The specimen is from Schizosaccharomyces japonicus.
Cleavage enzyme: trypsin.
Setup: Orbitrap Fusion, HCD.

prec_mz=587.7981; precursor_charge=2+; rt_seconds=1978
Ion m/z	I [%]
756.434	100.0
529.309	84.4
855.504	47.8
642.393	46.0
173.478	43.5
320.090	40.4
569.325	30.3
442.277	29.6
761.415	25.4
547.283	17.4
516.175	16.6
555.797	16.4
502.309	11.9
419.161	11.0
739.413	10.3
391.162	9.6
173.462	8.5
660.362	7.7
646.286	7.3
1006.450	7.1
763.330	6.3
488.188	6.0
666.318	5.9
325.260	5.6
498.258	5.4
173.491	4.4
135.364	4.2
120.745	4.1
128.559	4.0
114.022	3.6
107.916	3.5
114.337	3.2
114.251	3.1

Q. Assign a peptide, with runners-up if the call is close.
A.
1. N[+0.9840]GM[+15.9949]VNISPIGR 0.98

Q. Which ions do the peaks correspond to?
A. 320.090 is b3; 391.162 is a4; 419.161 is b4; 442.277 is y4; 516.175 is b5-17; 529.309 is y5; 555.797 is precursor-64^2; 642.393 is y6; 646.286 is b6; 739.413 is y7-17; 756.434 is y7; 855.504 is y8

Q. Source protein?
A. Phosphomannomutase (pmm1, B6K160), residues 135 to 145.

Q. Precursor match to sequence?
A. By calculation the m/z is 587.7979, which means an error of +0.4 ppm.